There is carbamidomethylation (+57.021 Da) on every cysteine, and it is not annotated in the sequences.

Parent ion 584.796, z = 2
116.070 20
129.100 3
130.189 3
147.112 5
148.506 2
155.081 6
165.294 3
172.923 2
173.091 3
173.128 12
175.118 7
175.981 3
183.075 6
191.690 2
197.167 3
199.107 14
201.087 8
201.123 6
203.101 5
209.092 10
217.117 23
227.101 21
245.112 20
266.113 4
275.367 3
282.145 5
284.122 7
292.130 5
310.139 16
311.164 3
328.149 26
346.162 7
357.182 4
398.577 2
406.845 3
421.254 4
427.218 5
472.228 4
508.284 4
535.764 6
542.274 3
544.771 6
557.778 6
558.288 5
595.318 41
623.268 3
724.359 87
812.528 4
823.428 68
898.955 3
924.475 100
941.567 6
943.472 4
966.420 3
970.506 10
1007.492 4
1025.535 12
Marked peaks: 175.118 -> y1, 421.254 -> y3, 508.284 -> y4, 595.318 -> y5, 724.359 -> y6, 823.428 -> y7, 924.475 -> y8, 245.112 -> b2, 346.162 -> b3, 227.101 -> b2-H2O, 328.149 -> b3-H2O, 427.218 -> b4-H2O, 116.070 -> a1, 217.117 -> a2, 173.128 -> int(TV-CO), 201.123 -> int(TV), 203.101 -> int(TT)
Top hit: (ac)-TTTVESSFVR, very high
Modified residues: acetylation on the N-terminus
Elemental formula: C50H81N13O19
Calculated mass: 1167.5772 Da
Matched intensity: 69%
Stretches of unproven order: T1-T2, F8-V9

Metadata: This one is from Homo sapiens. Enzyme: trypsin. Note that fragmentation was by HCD.